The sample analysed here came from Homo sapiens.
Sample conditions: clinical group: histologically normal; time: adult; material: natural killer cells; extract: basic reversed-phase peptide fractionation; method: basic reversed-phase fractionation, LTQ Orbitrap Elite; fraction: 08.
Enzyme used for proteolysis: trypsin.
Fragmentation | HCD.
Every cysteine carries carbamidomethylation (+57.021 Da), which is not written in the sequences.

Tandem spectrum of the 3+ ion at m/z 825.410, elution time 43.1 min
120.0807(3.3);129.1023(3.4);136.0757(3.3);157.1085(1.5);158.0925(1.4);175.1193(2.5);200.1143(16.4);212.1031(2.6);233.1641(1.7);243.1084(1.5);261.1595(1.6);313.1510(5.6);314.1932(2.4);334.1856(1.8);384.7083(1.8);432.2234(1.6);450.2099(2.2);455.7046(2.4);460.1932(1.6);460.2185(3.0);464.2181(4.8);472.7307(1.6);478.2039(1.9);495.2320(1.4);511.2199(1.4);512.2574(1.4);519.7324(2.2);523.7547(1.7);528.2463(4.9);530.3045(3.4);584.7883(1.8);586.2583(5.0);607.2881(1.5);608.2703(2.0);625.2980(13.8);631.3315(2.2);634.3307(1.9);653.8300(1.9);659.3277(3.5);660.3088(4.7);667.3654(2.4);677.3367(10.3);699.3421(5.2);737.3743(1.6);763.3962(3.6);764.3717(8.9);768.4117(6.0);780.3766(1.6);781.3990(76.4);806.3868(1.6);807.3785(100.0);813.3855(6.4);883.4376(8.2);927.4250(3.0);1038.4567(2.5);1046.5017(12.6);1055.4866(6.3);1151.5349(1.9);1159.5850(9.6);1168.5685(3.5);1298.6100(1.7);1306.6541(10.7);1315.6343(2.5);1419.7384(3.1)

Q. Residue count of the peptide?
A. Residues: 19.

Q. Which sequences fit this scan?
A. (+43.01)-RQEELNNQLFLYDTHQNLR, 0.99

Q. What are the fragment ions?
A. 120.08 is immonium F, 136.08 is immonium Y, 157.11 is y1-H2O, 158.09 is y1-NH3, 175.12 is y1, 200.11 is b1, 334.19 is y5++, 384.71 is y6++, 455.70 is b7-NH3++, 464.22 is b7++, 519.73 is b8-NH3++, 523.75 is y8++, 528.25 is b8++, 530.30 is y4, 584.79 is b9++, 586.26 is b4, 653.83 is y10++, 667.37 is y5, 699.34 is b5, 768.41 is y6, 813.39 is b6, 883.44 is y7, 927.43 is b7, 1038.46 is b8-NH3, 1046.50 is y8, 1055.49 is b8, 1151.53 is b9-NH3, 1159.59 is y9, 1168.57 is b9, 1298.61 is b10-NH3, 1306.65 is y10, 1315.63 is b10, 1419.74 is y11

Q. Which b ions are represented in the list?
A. b1, b4, b5, b6, b7, b8, b9 and b10.

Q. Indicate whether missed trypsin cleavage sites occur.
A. The peptide has 1, after R1.

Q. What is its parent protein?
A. 1-phosphatidylinositol 4,5-bisphosphate phosphodiesterase gamma-2 (PLCG2, P16885), residues 1206 to 1224.

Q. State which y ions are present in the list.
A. y1, y4, y5, y6, y7, y8, y9, y10 and y11.